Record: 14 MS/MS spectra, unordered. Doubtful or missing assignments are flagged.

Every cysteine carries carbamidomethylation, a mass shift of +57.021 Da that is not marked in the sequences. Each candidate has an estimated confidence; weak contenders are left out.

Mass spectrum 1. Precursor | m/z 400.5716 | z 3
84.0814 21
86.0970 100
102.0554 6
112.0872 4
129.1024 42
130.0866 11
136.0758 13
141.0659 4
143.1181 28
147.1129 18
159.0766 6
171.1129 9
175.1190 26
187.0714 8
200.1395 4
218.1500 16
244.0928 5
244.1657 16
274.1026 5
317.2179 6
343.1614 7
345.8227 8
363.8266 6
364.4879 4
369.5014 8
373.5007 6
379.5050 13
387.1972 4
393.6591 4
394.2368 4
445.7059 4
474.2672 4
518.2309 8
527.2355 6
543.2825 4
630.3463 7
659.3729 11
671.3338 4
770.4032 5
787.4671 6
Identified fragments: 147.1129 (y1), 218.1500 (y2), 317.2179 (y3), 659.3729 (y6), 787.4671 (y7), 394.2368 (y7^2), 171.1129 (b2), 129.1024 (y1-H2O), 130.0866 (y1-NH3), 200.1395 (y2-H2O), 143.1181 (a2), 159.0766 (int. GE-CO), 187.0714 (int. GE), 244.0928 (int. DQ), 343.1614 (int. DQV), 84.0814 (K-NH3 immonium), 86.0970 (L/I immonium), 102.0554 (E immonium)
Ranking:
- LGELKDQVVAK	0.99
Molecular formula: C53H94N14O17
Calculated monoisotopic mass: 1198.6921 Da
Error: +0.7 ppm
Share of listed intensity explained: 66%
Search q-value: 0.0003

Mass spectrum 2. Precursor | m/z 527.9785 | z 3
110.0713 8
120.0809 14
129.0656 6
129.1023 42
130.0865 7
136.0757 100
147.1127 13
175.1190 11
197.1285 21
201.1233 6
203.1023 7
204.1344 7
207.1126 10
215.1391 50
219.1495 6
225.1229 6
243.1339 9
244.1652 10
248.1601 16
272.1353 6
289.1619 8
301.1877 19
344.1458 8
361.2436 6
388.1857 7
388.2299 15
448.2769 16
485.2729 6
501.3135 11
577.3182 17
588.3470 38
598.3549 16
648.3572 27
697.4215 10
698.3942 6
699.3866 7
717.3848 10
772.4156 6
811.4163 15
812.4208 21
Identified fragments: 147.1127 (y1), 204.1344 (y2), 301.1877 (y3), 772.4156 (y7), 485.2729 (b5), 598.3549 (b6), 697.4215 (b7), 577.3182 (b11^2), 129.1023 (y1-H2O), 130.0865 (y1-NH3)
Ranking:
- KPTGTLVLDDLKPGK	0.99
Molecular formula: C71H124N18O22
Calculated monoisotopic mass: 1580.9138 Da
Error: -0.1 ppm
Share of listed intensity explained: 23%
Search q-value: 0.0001

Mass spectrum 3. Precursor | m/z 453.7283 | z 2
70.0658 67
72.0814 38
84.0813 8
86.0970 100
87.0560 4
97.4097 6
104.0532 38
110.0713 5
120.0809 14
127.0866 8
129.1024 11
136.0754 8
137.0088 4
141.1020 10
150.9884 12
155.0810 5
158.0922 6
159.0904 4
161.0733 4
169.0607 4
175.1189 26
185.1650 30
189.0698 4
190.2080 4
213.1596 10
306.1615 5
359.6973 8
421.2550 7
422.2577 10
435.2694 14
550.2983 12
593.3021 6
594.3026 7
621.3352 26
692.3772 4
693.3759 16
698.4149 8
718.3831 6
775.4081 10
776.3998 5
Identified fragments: 175.1189 (y1), 435.2694 (y3), 550.2983 (y4), 621.3352 (y5), 718.3831 (y6), 359.6973 (y6^2), 775.4081 (y7), 189.0698 (b2), 158.0922 (y1-NH3), 161.0733 (a2), 127.0866 (int. GP-CO), 155.0810 (int. GP), 70.0658 (P immonium), 86.0970 (L/I immonium), 104.0532 (M immonium), 120.0809 (F immonium)
Ranking:
- MGPADFIR	0.99
Molecular formula: C40H63N11O11S
Calculated monoisotopic mass: 905.4429 Da
Error: -1.0 ppm
Share of listed intensity explained: 61%
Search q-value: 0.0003

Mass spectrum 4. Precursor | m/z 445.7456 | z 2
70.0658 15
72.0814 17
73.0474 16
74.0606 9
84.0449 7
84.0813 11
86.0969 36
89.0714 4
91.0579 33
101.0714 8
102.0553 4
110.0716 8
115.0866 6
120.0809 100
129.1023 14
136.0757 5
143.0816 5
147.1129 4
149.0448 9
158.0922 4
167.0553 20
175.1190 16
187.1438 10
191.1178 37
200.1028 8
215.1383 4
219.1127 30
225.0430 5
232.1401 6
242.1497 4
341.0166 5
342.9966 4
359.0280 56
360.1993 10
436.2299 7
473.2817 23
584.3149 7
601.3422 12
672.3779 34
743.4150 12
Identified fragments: 175.1190 (y1), 232.1401 (y2), 601.3422 (y6), 672.3779 (y7), 743.4150 (y8), 219.1127 (b2), 158.0922 (y1-NH3), 584.3149 (y6-NH3), 191.1178 (a2), 115.0866 (int. AA-CO), 143.0816 (int. AA), 200.1028 (int. AAG), 86.0969 (L/I immonium), 120.0809 (F immonium)
Ranking:
- FAANLAAGR	0.99
Molecular formula: C39H63N13O11
Calculated monoisotopic mass: 889.4770 Da
Error: -0.4 ppm
Share of listed intensity explained: 50%
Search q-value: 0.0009

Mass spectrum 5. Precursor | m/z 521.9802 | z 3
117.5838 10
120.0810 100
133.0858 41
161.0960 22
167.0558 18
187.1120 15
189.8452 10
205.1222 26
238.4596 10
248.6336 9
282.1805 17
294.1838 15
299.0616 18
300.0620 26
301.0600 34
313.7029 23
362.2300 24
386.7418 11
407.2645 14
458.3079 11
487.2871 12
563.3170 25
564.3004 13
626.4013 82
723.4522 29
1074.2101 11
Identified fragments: 458.3079 (y4), 626.4013 (y6), 313.7029 (y6^2), 723.4522 (y7), 362.2300 (y7^2), 563.3170 (b5-H2O), 564.3004 (b5-NH3), 282.1805 (int. PAL), 120.0810 (F immonium)
Ranking:
- QPLLEIFPPALLGR	0.60

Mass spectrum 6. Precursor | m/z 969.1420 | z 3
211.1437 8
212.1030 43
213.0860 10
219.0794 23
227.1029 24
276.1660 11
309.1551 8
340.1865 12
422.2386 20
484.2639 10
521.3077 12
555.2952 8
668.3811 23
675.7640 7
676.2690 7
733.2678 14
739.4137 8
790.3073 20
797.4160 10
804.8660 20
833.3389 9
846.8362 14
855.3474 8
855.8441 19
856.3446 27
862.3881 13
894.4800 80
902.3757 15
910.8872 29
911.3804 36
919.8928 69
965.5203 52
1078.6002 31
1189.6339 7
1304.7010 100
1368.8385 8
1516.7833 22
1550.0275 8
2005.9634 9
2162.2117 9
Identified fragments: 276.1660 (y2), 484.2639 (y4), 555.2952 (y5), 668.3811 (y6), 797.4160 (y7), 894.4800 (y8), 965.5203 (y9), 1078.6002 (y10), 1304.7010 (y12), 1516.7833 (y14), 219.0794 (b2), 1189.6339 (y11-H2O), 211.1437 (int. PI), 212.1030 (int. PN), 213.0860 (int. PD), 227.1029 (int. PE), 309.1551 (int. PNP), 340.1865 (int. PEI), 422.2386 (int. PNPI), 521.3077 (int. PNPIV)
Ranking:
- SMAPNPIVFACSNPDPEIAPELAHATR	0.90
Molecular formula: C126H197N35O40S2
Calculated monoisotopic mass: 2904.3898 Da
Error: +4.9 ppm
Share of listed intensity explained: 59%
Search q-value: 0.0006

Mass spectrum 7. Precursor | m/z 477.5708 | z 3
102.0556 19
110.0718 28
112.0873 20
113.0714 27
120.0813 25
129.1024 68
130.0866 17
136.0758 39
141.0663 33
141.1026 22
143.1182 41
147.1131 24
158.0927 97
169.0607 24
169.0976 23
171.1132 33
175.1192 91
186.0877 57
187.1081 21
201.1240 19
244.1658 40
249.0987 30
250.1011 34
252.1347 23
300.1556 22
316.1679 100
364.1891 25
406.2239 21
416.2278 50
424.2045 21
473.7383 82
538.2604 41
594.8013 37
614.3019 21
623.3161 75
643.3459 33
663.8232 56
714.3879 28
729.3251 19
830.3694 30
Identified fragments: 175.1192 (y1), 316.1679 (y5^2), 424.2045 (y7^2), 473.7383 (y8^2), 538.2604 (y9^2), 594.8013 (y10^2), 623.3161 (y11^2), 186.0877 (b2), 614.3019 (y5-NH3), 729.3251 (y6-NH3), 830.3694 (y7-NH3), 169.0607 (b2-NH3), 158.0927 (a2), 143.1182 (int. GL-CO), 171.1132 (int. GL), 201.1240 (int. VT), 300.1556 (int. GLE), 102.0556 (E immonium), 112.0873 (R-NH3 immonium)
Ranking:
- NAGLEVTDANRDR	0.99
Molecular formula: C56H95N21O23
Calculated monoisotopic mass: 1429.6910 Da
Error: -0.3 ppm
Share of listed intensity explained: 56%
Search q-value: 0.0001

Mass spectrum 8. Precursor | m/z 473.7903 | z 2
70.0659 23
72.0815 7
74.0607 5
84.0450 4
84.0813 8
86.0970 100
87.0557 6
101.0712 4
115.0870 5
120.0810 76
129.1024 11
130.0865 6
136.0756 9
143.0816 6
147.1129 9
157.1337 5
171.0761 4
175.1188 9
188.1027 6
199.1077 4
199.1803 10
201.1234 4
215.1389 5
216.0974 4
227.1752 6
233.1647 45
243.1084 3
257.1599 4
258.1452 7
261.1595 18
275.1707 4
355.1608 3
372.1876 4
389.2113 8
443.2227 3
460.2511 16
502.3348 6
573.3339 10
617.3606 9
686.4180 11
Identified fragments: 147.1129 (y1), 275.1707 (y2), 389.2113 (y3), 460.2511 (y4), 573.3339 (y5), 686.4180 (y6), 261.1595 (b2), 129.1024 (y1-H2O), 130.0865 (y1-NH3), 257.1599 (y2-H2O), 258.1452 (y2-NH3), 372.1876 (y3-NH3), 443.2227 (y4-NH3), 233.1647 (a2), 199.1803 (int. LL-CO), 227.1752 (int. LL), 243.1084 (int. NQ), 84.0450 (Q-NH3 immonium), 84.0813 (K-NH3 immonium), 86.0970 (L/I immonium), 87.0557 (N immonium), 101.0712 (Q immonium), 120.0810 (F immonium)
Ranking:
- FLLIANQK	0.99
Molecular formula: C45H75N11O11
Calculated monoisotopic mass: 945.5648 Da
Error: +1.4 ppm
Share of listed intensity explained: 76%
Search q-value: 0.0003

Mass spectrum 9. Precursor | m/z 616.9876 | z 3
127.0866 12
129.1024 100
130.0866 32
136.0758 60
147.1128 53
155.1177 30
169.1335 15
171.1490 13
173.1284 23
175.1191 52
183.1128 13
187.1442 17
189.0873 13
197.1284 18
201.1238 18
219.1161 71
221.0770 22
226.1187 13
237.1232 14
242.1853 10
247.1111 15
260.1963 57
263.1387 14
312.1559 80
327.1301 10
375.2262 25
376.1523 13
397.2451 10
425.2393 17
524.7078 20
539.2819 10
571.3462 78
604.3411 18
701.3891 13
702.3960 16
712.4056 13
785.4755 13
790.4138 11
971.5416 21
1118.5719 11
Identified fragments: 147.1128 (y1), 260.1963 (y2), 375.2262 (y3), 571.3462 (y5), 785.4755 (y7), 971.5416 (y9), 247.1111 (b2), 376.1523 (b3), 129.1024 (y1-H2O), 130.0866 (y1-NH3), 242.1853 (y2-H2O), 183.1128 (b2-CH4SO), 312.1559 (b3-CH4SO), 219.1161 (a2), 425.2393 (int. LPVD)
Ranking:
- M(ox)VEM(ox)LNKGETLPVDLK	0.99
Molecular formula: C79H137N19O27S2
Calculated monoisotopic mass: 1847.9373 Da
Error: +2.0 ppm
Share of listed intensity explained: 56%
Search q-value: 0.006

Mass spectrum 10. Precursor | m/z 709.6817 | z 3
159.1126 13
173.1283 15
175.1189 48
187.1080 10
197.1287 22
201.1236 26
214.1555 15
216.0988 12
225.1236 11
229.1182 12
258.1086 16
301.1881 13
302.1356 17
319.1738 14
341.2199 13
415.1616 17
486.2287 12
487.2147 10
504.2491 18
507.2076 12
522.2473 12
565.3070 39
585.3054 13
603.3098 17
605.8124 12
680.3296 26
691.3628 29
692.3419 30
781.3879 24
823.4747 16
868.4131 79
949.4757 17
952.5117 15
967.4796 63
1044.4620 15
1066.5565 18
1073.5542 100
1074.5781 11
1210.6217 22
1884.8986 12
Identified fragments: 175.1189 (y1), 319.1738 (y3), 565.3070 (y5), 680.3296 (y6), 781.3879 (y7), 868.4131 (y8), 967.4796 (y9), 1066.5565 (y10), 504.2491 (b4), 603.3098 (b5), 949.4757 (y9-H2O), 225.1236 (b2-NH3), 486.2287 (b4-H2O), 487.2147 (b4-NH3), 585.3054 (b5-H2O), 1044.4620 (b9-NH3), 214.1555 (a2), 159.1126 (int. VS-CO), 187.1080 (int. VS), 201.1236 (int. ID-CO), 216.0988 (int. SQ), 229.1182 (int. ID), 258.1086 (int. QE)
Ranking:
- QIDFVNSQEVVSTDFVGSR	0.99
Molecular formula: C92H143N25O33
Calculated monoisotopic mass: 2126.0280 Da
Error: -2.2 ppm
Share of listed intensity explained: 59%
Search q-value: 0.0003

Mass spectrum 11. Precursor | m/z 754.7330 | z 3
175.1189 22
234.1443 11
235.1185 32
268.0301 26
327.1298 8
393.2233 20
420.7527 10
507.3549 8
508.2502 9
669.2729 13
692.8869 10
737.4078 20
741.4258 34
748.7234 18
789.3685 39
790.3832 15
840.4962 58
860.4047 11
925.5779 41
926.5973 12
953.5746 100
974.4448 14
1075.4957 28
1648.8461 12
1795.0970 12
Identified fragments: 234.1443 (y2), 789.3685 (y7), 860.4047 (y8), 974.4448 (y9), 1075.4957 (y10), 741.4258 (b7), 840.4962 (b8), 420.7527 (b8^2), 953.5746 (b9), 737.4078 (b14^2), 692.8869 (b13-H2O^2), 925.5779 (a9), 748.7234 (p-H2O^3), 235.1185 (int. PH), 327.1298 (int. PND)
Ranking:
- GSVVRLEVIPHTNAPNDQTSK	0.90
Molecular formula: C96H160N30O33
Calculated monoisotopic mass: 2261.1764 Da
Error: +0.3 ppm
Share of listed intensity explained: 74%
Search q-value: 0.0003

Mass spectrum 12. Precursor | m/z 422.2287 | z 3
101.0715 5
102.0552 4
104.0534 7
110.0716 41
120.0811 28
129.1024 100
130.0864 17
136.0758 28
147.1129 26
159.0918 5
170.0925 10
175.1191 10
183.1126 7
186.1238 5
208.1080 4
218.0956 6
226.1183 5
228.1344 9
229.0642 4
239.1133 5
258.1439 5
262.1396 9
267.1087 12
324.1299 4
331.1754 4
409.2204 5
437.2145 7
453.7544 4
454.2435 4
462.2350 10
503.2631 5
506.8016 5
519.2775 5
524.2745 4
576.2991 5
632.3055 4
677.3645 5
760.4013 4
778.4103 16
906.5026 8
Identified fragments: 147.1129 (y1), 462.2350 (y3), 677.3645 (y5), 778.4103 (y6), 906.5026 (y7), 453.7544 (y7^2), 519.2775 (y8^2), 576.2991 (y9^2), 228.1344 (b2), 129.1024 (y1-H2O), 130.0864 (y1-NH3), 258.1439 (y2-H2O), 760.4013 (y6-H2O), 331.1754 (a3), 503.2631 (int. TSKW), 102.0552 (E immonium), 104.0534 (M immonium), 159.0918 (W immonium)
Ranking:
- LNMKTSKWEK	0.99
Molecular formula: C56H93N15O16S
Calculated monoisotopic mass: 1263.6645 Da
Error: -0.2 ppm
Share of listed intensity explained: 53%
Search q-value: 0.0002

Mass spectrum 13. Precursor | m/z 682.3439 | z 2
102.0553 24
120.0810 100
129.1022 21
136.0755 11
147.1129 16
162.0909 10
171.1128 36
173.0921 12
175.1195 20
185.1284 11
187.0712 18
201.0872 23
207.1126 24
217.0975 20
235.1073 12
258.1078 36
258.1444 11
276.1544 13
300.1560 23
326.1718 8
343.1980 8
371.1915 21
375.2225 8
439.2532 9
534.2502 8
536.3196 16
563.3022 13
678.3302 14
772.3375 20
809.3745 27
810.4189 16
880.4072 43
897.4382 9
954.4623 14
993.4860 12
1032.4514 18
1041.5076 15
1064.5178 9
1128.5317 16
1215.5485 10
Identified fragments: 147.1129 (y1), 276.1544 (y2), 375.2225 (y3), 563.3022 (y5), 678.3302 (y6), 809.3745 (y7), 880.4072 (y8), 993.4860 (y9), 1064.5178 (y10), 171.1128 (b2), 300.1560 (b3), 371.1915 (b4), 129.1022 (y1-H2O), 258.1444 (y2-H2O), 343.1980 (a4), 258.1078 (int. GEA), 102.0553 (E immonium)
Ranking:
- LGEALAMDSTVEK	0.99
Molecular formula: C57H98N14O22S
Calculated monoisotopic mass: 1362.6701 Da
Error: +2.3 ppm
Share of listed intensity explained: 44%
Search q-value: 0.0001

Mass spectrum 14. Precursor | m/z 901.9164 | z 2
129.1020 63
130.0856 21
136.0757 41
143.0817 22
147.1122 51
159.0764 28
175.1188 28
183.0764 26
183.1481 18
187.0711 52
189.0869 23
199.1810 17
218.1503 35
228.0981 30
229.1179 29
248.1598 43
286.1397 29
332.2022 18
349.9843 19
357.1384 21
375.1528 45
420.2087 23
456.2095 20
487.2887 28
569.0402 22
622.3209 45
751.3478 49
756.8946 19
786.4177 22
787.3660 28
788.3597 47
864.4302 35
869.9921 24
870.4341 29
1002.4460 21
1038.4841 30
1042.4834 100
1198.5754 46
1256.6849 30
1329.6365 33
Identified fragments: 147.1122 (y1), 218.1503 (y2), 622.3209 (y6), 870.4341 (y8), 1042.4834 (y10), 1198.5754 (y12), 189.0869 (b2), 375.1528 (b4), 129.1020 (y1-H2O), 130.0856 (y1-NH3), 228.0981 (b3-H2O), 357.1384 (b4-H2O), 456.2095 (b5-H2O), 286.1397 (int. GEV)
Ranking:
- STGEVMGVGDTFGEAFAK	0.99
Molecular formula: C78H119N19O28S
Calculated monoisotopic mass: 1801.8193 Da
Error: -0.6 ppm
Share of listed intensity explained: 43%
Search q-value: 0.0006

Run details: The digesting enzyme was trypsin. MS2 spectra: HCD, acquired on Q Exactive.